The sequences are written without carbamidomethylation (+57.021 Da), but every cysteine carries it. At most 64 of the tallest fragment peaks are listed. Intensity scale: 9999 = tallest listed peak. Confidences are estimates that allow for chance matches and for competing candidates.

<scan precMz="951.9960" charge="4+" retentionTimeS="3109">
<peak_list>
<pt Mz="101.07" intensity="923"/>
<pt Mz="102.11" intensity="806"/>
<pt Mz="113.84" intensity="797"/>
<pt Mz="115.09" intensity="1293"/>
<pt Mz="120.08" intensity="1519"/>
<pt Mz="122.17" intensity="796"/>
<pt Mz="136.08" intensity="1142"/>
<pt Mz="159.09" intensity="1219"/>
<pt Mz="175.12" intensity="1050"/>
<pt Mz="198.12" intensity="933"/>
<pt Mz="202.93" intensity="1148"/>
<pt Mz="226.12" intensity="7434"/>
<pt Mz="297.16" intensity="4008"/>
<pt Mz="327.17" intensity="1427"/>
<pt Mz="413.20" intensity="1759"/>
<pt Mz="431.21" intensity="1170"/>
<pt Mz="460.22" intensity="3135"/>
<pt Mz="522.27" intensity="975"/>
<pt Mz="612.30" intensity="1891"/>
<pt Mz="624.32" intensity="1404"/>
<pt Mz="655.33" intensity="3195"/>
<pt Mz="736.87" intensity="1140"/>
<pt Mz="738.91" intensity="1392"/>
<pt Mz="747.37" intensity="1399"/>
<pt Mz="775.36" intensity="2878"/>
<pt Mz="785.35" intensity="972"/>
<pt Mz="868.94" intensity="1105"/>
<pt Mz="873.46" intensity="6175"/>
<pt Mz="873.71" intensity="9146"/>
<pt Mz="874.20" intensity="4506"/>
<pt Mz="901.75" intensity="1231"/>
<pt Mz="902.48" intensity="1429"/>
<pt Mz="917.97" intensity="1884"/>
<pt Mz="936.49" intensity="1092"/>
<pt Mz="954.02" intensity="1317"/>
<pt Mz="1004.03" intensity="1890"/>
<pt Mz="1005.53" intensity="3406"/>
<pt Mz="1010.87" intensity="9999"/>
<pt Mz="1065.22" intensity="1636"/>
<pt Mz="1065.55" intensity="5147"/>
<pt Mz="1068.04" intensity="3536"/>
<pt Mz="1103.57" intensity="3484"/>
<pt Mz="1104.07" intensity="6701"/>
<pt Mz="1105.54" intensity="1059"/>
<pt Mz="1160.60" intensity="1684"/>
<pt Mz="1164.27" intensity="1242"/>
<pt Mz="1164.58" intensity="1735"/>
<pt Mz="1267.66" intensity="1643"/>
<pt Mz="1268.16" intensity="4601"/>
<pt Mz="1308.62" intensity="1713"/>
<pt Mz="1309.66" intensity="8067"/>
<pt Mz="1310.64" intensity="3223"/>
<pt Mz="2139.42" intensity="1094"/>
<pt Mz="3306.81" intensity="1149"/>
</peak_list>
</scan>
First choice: SDLPQAYPQTAVSQLAQTACVVGRPGPHPTQFLAAK (about even)
Fragment assignments: 101.07 (imm Q), 120.08 (imm F), 136.08 (imm Y), 297.16 (int. PQA), 327.17 (int. PQT), 413.20 (b4), 460.22 (int. PQAY), 612.30 (b6), 738.91 (y14^2), 775.36 (b7), 1004.03 (y19^2), 1010.87 (y29^3), 1065.22 (y30^3), 1068.04 (y20^2), 1103.57 (y21^2), 1104.07 (y21^2 M+1), 1267.66 (y24^2), 1268.16 (y24^2 M+1)

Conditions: Source organism: Homo sapiens. Experimental condition: strain: HEK293T; medium: DMEM with 10% fetal calf serum and 2 mM glutamine; method: Q Exactive, HCD, label-free. Proteins were subjected to digestion with trypsin. For these spectra the fragmentation method was HCD.